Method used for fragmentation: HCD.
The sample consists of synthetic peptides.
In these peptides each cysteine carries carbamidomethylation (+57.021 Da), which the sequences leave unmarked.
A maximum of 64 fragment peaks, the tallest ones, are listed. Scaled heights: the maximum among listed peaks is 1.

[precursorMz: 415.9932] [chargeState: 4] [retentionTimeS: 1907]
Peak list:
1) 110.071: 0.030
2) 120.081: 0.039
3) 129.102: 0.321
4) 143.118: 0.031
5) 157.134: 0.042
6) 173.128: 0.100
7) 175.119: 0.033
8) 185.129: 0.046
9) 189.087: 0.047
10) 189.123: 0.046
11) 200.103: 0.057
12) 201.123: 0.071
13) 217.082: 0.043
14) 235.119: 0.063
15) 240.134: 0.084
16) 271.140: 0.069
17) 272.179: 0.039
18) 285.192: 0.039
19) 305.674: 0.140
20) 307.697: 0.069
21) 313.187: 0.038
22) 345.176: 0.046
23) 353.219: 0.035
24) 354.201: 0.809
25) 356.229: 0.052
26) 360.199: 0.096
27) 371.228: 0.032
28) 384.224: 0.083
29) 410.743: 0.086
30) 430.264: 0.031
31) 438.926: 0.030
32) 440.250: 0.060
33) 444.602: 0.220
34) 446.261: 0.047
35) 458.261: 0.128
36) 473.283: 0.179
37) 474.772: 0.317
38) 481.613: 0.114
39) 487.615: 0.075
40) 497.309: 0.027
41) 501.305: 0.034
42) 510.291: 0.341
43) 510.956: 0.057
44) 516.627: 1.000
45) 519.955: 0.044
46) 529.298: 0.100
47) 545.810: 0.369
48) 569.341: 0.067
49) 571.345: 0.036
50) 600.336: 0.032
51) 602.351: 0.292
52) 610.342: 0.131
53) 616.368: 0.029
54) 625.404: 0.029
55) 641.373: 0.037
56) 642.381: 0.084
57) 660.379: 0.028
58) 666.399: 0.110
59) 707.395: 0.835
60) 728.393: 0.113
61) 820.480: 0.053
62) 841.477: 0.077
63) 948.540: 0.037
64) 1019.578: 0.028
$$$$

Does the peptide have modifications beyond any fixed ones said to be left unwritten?
No, none to report.

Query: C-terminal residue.
That is arginine (R).

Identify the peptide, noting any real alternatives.
LSEKLAAGALPHINAR
Confidence in the match: 99%

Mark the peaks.
y1 (175.119), y3 (360.199), y4 (473.283), y5 (610.342), y5 2+ (305.674), y6 (707.395), y6 2+ (354.201), y7 (820.480), y7 2+ (410.743), y8 2+ (446.261), y9 (948.540), y9 2+ (474.772), y10 (1019.578), y10 2+ (510.291), y11 2+ (545.810), y12 2+ (602.351), y13 2+ (666.399), y13 3+ (444.602), y14 3+ (487.615), y15 3+ (516.627), b2 (201.123), b4 (458.261), b5 (571.345), b6 (642.381), b9 (841.477), b4-H2O (440.250), a2 (173.128), a4 (430.264), internal LA-CO (157.134), internal LA (185.129), internal SE-CO (189.087), internal AAG (200.103), internal SE (217.082), internal PH (235.119), internal AAGA (271.140), internal LAAG (313.187), internal SEK (345.176), internal EKL-H2O (353.219), internal EKL (371.228), immonium H (110.071)